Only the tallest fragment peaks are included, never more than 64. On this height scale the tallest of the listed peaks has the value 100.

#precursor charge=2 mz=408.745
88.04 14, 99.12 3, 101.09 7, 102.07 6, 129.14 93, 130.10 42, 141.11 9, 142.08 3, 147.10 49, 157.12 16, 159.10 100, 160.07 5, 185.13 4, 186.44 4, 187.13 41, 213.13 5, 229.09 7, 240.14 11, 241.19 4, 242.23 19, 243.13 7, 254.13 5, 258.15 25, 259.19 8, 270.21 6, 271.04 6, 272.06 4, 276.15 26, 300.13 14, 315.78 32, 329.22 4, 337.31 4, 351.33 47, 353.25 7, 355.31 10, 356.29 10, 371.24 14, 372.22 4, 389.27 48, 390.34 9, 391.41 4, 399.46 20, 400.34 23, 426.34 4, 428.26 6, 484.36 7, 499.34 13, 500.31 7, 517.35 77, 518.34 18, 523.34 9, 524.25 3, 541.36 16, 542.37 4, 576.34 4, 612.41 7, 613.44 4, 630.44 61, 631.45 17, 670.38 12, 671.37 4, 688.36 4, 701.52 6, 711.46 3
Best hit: DAIKIEK
Confidence: 99%
Modified residues: none | Calculated mass: 815.4753 Da | Matched intensity: 72% | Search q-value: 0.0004 | Protein: SLH domain-containing protein (Ccel_3398, B8I1Q1) | Position in protein: 767-773 | Species: Ruminiclostridium cellulolyticum | Order taken from the database: none
Peaks accounted for:
88.04  a1
129.14  y1-18
147.10  y1
159.10  a2
187.13  b2
258.15  y2-18
276.15  y2
300.13  b3
315.78  y5(2+)
351.33  y6(2+)
371.24  y3-18
389.27  y3
390.34  y3 iso1
428.26  b4
499.34  y4-18
517.35  y4
518.34  y4 iso1
523.34  b5-18
541.36  b5
542.37  b5 iso1
612.41  y5-18
630.44  y5
631.45  y5 iso1
670.38  b6
671.37  b6 iso1
701.52  y6

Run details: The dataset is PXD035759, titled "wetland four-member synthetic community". The sample: organism: Ruminiclostridium cellulolyticum + Desulfovibrio vulgaris + Methanospirillum hungatei + Methanosaeta concilii; strain: H10 + Hildenborough + JF-1 + GP6; material: cells (quad-culture cell pellet); medium: modified VM medium with 10 g/L cellulose. Protease used: trypsin. Acquired on LTQ Orbitrap Elite with HCD. Fragment tolerance: 0.5 m/z.